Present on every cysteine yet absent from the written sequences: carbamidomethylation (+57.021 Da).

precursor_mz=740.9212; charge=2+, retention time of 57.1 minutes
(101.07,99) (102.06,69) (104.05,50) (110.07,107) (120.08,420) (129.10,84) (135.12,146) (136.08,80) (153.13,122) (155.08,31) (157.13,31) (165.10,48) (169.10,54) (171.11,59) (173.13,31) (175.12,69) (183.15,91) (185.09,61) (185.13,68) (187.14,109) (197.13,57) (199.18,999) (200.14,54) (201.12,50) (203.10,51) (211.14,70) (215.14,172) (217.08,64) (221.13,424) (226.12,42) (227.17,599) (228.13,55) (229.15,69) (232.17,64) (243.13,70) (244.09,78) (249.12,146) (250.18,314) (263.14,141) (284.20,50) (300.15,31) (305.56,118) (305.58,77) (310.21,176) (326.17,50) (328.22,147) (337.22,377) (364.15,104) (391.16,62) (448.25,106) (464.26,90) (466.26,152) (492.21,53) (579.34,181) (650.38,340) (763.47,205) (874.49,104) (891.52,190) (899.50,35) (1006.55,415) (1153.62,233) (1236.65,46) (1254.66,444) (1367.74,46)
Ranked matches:
* ILTFDQLALESPK(+6.02)	very strong
Modified residues: a heavy SILAC label on K13; Calculated mass: 1479.8280 Da; Explained intensity: 82%; Backbone bonds with an ion: 12 of 12; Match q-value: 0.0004; Order taken from the database: none
Ion assignments: 101.07 = Imm-Q | 102.06 = Imm-E | 120.08 = Imm-F | 135.12 = y1-H2O+ | 153.13 = y1+ | 157.13 = internal LA-CO | 185.09 = internal SP | 185.13 = internal LA | 187.14 = internal LT-CO | 197.13 = internal LT-H2O | 199.18 = a2+ | 215.14 = internal LT | 217.08 = internal ES | 221.13 = internal TF-CO | 227.17 = b2+ | 232.17 = y2-H2O+ | 243.13 = internal LE | 244.09 = internal DQ | 249.12 = internal TF | 250.18 = y2+ | 310.21 = b3-H2O+ | 328.22 = b3+ | 337.22 = y3+ | 364.15 = internal TFD | 391.16 = internal FDQ | 448.25 = y4-H2O+ | 466.26 = y4+ | 492.21 = internal TFDQ | 579.34 = y5+ | 650.38 = y6+ | 763.47 = y7+ | 874.49 = y8-NH3+ | 891.52 = y8+ | 1006.55 = y9+ | 1153.62 = y10+ | 1236.65 = y11-H2O+ | 1254.66 = y11+ | 1367.74 = y12+

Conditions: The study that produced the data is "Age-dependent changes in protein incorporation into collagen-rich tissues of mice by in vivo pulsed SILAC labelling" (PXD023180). Biological source: Mus musculus. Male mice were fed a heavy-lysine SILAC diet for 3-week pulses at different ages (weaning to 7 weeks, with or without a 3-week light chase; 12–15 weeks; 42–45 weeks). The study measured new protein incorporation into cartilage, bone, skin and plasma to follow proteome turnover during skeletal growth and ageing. Recorded for this sample: treatment: pulsed SILAC heavy lysine diet. Digestion enzyme: trypsin. Fragmentation technique: HCD.